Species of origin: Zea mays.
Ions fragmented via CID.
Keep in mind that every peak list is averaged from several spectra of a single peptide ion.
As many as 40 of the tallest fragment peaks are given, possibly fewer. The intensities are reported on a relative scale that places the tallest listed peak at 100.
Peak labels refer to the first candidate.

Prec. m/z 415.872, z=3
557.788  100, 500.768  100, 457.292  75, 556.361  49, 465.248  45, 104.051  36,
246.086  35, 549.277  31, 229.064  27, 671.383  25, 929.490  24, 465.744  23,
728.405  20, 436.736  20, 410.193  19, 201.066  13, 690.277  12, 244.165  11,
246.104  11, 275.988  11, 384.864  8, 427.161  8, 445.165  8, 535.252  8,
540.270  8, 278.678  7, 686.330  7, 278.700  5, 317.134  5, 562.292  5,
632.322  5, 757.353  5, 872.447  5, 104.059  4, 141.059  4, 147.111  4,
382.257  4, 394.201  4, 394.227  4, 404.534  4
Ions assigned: y_1+ 147.111, y_2+ 244.165, y_4+ 457.292, y_5+ 556.361, y_5++ 278.678, y_6+ 671.383, y_7+ 728.405, y_9+ 872.447, y_9++ 436.736, y_10+ 929.490, y_10++ 465.248, y_11++ 500.768, y_12++ 557.788, b_2+ 246.086, b_3+ 317.134, b_8+ 690.277, y_3-H2O+ 382.257, y_12-NH3++ 549.277, b_2-NH3+ 229.064, prec-NH3+++ 410.193, immonium M 104.051, y_10++ isotope 465.744
ID: MNAGGSGDVGRPK
Estimated probability: 99%
Explained intensity: 85%; Bonds covered: 10 of 12